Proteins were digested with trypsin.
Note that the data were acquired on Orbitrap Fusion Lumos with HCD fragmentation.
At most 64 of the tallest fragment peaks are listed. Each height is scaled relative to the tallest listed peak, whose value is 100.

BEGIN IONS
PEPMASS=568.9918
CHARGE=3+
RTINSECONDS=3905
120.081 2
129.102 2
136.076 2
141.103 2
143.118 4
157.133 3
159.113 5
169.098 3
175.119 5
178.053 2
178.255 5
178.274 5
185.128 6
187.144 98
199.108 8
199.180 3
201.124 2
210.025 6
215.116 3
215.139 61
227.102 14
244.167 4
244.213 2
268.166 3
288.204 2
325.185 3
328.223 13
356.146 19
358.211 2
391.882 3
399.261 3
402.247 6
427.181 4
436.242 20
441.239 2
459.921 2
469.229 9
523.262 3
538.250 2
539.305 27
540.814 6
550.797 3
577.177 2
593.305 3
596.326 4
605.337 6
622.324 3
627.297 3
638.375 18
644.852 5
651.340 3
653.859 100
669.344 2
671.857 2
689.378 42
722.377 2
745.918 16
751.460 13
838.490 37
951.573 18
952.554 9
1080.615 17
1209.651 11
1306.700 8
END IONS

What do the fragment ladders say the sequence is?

Neutral mass 1703.954 Da (precursor m/z 568.9918, 3+).

y series, read from the C-terminus, beginning at water plus a proton (19.018):
y1 175.119: +156.101 = R
y2 288.204: +113.085 = L/I
y3 402.247: +114.043 = N
y4 539.305: +137.058 = H
y5 638.375: +99.070 = V
y6 751.460: +113.085 = L/I
y7 838.490: +87.030 = S
y8 951.573: +113.083 = L/I
y9 1080.615: +129.042 = E
y10 1209.651: +129.036 = E
y11 1306.700: +97.049 = P
From the last y ion to the intact peptide (MH+): 398.26 = an unassigned stretch

For the b series, read from the N-terminus and start from a proton (1.007):
b2 215.139: +214.132 = a gap that fits L/I + T (order open)
b3 328.223: +113.084 = L/I
b4 399.261: +71.038 = A

Sequence with mass gaps: [214.132 Da]LAPEELSLVHNLR. I and L are not distinguished.

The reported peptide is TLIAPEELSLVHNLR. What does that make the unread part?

The gap of 214.132 is TL, calculated 214.132.
The whole peptide comes to 1703.957 Da, against 1703.954 measured.

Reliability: 99%
Annotation:
int. AP-CO: 141.103
int. IA-CO: 157.133
int. AP: 169.098
y_1: 175.119
int. IA: 185.128
a_2: 187.144
int. PE-CO: 199.108
int. LS: 201.124
b_2: 215.139
int. PE: 227.102
y_2: 288.204
b_3: 328.223
int. PEE: 356.146
b_4: 399.261
y_3: 402.247
int. APEE: 427.181
y_12+++: 459.921
int. PEEL: 469.229
y_4: 539.305
y_9++: 540.814
y_10-H2O++: 596.326
y_10++: 605.337
y_5: 638.375
y_11-H2O++: 644.852
y_11++: 653.859
int. PEELSL: 669.344
y_12++: 689.378
y_13++: 745.918
y_6: 751.460
y_7: 838.490
y_8: 951.573
y_9: 1080.615
y_10: 1209.651
y_11: 1306.700